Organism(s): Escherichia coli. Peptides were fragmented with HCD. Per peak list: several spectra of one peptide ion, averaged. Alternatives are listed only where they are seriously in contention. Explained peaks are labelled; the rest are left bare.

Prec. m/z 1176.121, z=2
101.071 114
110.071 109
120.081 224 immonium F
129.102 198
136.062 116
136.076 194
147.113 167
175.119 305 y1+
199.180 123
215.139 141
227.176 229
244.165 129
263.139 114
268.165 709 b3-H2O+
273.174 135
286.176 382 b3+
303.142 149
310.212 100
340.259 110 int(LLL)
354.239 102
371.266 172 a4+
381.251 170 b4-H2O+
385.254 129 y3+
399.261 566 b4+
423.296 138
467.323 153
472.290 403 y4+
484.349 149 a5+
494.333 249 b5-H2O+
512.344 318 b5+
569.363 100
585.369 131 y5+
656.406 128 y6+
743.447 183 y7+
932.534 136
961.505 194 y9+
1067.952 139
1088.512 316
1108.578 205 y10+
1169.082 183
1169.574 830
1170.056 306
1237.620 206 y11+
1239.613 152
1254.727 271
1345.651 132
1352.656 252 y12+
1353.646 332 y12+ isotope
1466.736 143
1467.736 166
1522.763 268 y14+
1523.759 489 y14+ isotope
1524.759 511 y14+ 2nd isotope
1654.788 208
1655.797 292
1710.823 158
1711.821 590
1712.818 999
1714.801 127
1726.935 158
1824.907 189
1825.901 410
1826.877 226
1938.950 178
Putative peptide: ATLLLLGM[+15.9949]GLDEFSMSAISIPR [very high, 99%]
PTMs: oxidation on M8 | Elemental formula: C104H175N25O32S2 | Monoisotopic mass: 2350.2276 Da | Cleavages seen: 14 of 21 | From protein: Phosphoenolpyruvate-protein phosphotransferase (ptsI, P08839) | Organism: Escherichia coli | Residues the ladder does not order: A1-L3, L6-M8, G9-L10, S14-M15, I20-P21